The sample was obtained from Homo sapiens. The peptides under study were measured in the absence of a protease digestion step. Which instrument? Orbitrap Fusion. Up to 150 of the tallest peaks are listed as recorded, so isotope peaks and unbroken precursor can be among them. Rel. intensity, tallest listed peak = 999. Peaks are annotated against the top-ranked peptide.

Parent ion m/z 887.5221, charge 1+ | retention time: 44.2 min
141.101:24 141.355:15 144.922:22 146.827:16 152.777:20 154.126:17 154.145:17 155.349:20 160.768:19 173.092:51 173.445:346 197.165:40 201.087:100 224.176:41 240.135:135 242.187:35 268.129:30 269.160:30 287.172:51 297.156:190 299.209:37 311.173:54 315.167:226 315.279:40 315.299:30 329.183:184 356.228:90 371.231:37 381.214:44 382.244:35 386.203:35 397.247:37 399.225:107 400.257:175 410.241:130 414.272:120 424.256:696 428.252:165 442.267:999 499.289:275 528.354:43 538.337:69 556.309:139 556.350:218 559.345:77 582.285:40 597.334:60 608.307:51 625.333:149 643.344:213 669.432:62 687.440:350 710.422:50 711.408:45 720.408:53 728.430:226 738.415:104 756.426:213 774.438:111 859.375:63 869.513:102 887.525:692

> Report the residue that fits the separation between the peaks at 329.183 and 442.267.
With a residue mass of 113.084, leucine or isoleucine (L/I) matches the gap of 113.084.

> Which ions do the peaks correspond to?
173.09 = a2; 201.09 = b2; 242.19 = internal-KL; 299.21 = internal-KLG; 315.17 = internal-LGGS; 329.18 = b3; 356.23 = internal-KLGG; 371.23 = y4-18; 414.27 = a4; 424.26 = b4-18; 428.25 = y5-18; 442.27 = b4; 499.29 = b5; 556.31 = b6; 559.35 = y6; 625.33 = b7-18; 643.34 = b7; 669.43 = y7-18; 687.44 = y7; 728.43 = a8; 738.42 = b8-18; 756.43 = b8; 869.51 = precursor-18; 887.53 = precursor

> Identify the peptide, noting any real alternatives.
AEKLGGSLI (99%)